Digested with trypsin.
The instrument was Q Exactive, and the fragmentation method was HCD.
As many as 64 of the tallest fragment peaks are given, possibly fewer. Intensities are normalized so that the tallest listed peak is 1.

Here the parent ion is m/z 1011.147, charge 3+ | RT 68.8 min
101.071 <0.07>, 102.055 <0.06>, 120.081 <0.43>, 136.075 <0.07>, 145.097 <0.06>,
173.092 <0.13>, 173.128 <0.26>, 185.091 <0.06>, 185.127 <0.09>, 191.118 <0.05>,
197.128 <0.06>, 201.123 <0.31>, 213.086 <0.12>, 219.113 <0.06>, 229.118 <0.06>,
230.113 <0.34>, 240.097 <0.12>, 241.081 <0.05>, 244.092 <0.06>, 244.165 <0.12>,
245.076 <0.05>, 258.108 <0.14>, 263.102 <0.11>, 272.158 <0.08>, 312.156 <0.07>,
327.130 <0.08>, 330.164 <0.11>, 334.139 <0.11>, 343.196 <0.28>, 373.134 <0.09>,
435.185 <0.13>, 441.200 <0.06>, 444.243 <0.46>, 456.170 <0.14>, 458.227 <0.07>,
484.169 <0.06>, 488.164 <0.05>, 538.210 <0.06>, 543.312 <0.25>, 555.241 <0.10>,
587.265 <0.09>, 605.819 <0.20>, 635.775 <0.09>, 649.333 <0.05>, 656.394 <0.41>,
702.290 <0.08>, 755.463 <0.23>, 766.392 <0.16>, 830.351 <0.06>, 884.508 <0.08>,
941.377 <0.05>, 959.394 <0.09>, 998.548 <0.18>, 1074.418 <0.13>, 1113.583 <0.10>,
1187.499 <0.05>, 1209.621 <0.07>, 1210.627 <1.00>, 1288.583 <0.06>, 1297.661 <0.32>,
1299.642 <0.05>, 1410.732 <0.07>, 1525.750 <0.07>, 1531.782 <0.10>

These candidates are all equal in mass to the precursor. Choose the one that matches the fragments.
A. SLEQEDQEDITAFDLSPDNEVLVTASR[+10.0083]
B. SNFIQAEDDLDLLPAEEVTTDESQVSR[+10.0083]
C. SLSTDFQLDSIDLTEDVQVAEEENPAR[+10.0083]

Which one? A, SLEQEDQEDITAFDLSPDNEVLVTASR[+10.0083].

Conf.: 0.99
Fragment matches: 185.127: y1 | 272.158: y2 | 343.196: y3 | 444.243: y4 | 543.312: y5 | 656.394: y6 | 755.463: y7 | 884.508: y8 | 998.548: y9 | 1113.583: y10 | 1210.627: y11 | 605.819: y11^2 | 1297.661: y12 | 649.333: y12^2 | 1410.732: y13 | 201.123: b2 | 330.164: b3 | 458.227: b4 | 587.265: b5 | 702.290: b6 | 830.351: b7 | 959.394: b8 | 1074.418: b9 | 1187.499: b10 | 312.156: b3-18 | 441.200: b4-17 | 941.377: b8-18 | 173.128: a2 | 145.097: int(TA-28) | 173.092: int(TA) | 185.091: int(SP) | 191.118: int(AF-28) | 213.086: int(PD) | 219.113: int(AF) | 229.118: int(DI) | 230.113: int(EQ-28) | 240.097: int(EQ-18) | 244.092: int(DQ) | 245.076: int(ED) | 258.108: int(EQ) | 263.102: int(FD) | 327.130: int(PDN) | 334.139: int(AFD) | 373.134: int(QED) | 435.185: int(TAFD) | 456.170: int(PDNE) | 488.164: int(DQED) | 555.241: int(PDNEV) | 101.071: Imm-Q | 102.055: Imm-E | 120.081: Imm-F